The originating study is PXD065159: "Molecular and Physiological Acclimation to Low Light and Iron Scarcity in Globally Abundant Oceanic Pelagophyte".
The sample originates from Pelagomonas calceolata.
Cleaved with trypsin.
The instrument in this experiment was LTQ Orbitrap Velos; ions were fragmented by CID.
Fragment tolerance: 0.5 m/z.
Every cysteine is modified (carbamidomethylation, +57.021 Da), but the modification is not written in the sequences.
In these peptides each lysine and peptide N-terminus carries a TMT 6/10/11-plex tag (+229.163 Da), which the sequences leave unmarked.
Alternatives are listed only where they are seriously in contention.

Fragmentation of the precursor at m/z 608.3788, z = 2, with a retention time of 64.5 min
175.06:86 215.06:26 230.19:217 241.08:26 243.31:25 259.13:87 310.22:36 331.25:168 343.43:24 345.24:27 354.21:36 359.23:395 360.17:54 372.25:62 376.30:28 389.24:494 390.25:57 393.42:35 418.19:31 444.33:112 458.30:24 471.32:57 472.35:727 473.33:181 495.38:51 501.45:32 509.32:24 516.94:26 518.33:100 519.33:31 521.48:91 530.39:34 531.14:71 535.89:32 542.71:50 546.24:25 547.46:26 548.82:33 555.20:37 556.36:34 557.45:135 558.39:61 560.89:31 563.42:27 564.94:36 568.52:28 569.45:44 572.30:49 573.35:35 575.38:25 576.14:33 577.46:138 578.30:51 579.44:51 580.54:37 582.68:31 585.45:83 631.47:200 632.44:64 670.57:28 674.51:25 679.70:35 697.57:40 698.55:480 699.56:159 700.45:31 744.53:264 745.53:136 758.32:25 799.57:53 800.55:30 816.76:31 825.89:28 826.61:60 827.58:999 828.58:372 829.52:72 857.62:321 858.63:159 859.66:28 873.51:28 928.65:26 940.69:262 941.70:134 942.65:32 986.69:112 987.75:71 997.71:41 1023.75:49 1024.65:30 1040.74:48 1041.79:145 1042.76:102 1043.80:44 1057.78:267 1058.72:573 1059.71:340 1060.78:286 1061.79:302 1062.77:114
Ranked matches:
1) ELILELTR (99%)
Modifications: only the fixed ones | Formula: C52[13C]4H99N12[15N]O16 | Calculated mass: 1214.7437 Da | Error: -0.6 ppm | Explained intensity: 60% | Cleavages seen: 7 of 7 | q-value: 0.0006 | Taxon: Pelagomonas calceolata
Peak assignments: y(1) = 175.06, y(2)-NH3 = 259.13, a(1) = 331.25, b(1) = 359.23, b(1) 13C = 360.17, y(3)-NH3 = 372.25, y(3) = 389.24, y(3) 13C = 390.25, a(2) = 444.33, b(2) = 472.35, b(2) 13C = 473.33, y(4) = 518.33, y(4) 13C = 519.33, a(3) = 557.45, b(3) = 585.45, y(5) = 631.47, y(5) 13C = 632.44, a(4) = 670.57, b(4) = 698.55, b(4) 13C = 699.56, y(6) = 744.53, y(6) 13C = 745.53, a(5) = 799.57, b(5) = 827.58, b(5) 13C = 828.58, y(7) = 857.62, y(7) 13C = 858.63, b(6) = 940.69, b(6) 13C = 941.70, b(7)-H2O = 1023.75, b(7)-H2O 13C = 1024.65, b(7) = 1041.79, b(7) 13C = 1042.76